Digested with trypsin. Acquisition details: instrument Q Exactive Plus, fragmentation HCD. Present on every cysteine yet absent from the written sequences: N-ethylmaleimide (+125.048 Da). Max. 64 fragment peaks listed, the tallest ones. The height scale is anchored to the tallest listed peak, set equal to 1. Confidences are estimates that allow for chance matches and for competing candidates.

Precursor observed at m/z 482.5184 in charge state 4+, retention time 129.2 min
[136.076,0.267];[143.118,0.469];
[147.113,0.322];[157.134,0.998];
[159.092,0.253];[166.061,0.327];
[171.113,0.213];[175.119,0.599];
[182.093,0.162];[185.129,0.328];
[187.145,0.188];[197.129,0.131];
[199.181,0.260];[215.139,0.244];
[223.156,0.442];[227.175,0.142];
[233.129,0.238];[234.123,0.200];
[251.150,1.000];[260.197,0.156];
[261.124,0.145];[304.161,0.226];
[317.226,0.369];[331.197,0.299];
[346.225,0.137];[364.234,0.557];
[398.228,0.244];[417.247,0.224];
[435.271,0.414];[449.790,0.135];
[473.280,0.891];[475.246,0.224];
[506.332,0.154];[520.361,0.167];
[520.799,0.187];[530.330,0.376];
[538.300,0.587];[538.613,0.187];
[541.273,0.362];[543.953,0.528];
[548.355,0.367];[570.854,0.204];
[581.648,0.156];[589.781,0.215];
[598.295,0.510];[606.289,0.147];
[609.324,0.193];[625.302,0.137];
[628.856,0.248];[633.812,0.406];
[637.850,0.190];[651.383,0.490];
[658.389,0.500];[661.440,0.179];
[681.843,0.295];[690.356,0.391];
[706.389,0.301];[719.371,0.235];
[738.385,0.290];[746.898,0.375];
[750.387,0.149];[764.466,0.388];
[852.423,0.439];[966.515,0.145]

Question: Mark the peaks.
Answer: y1 +R (175.119), y2 +E (304.161), y3 +L (417.247), y4 +L (530.330), y5 +Q (658.389), y6²⁺ +H (398.228), y8 +GN (966.515), y9²⁺ +D (541.273), y10²⁺ +N (598.295), y11²⁺ +A (633.812), y12²⁺ +L (690.356), y13²⁺ +I (746.898), y14³⁺ +H (543.953), y15³⁺ +I (581.648), b2 +AL (185.129), b4 +IH (435.271), b5 +I (548.355), b6 +L (661.440), y8-NH3²⁺ (475.246), y10-NH3²⁺ (589.781), y11-NH3²⁺ (625.302), y12-NH3²⁺ (681.843), y13-NH3²⁺ (738.385), a2 (157.134), a5 (520.361), internal-LI-CO (199.181), internal-IH-CO (223.156), internal-LI (227.175), internal-IH (251.150), internal-LIH (364.234)

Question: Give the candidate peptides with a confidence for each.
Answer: ALIHILANDGNHQLLER
Conf.: 0.99

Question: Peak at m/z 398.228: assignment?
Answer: m/z 398.228 is due to y6²⁺, that is, the last 6 residues (HQLLER), charge 2+.

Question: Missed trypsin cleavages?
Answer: No missed sites.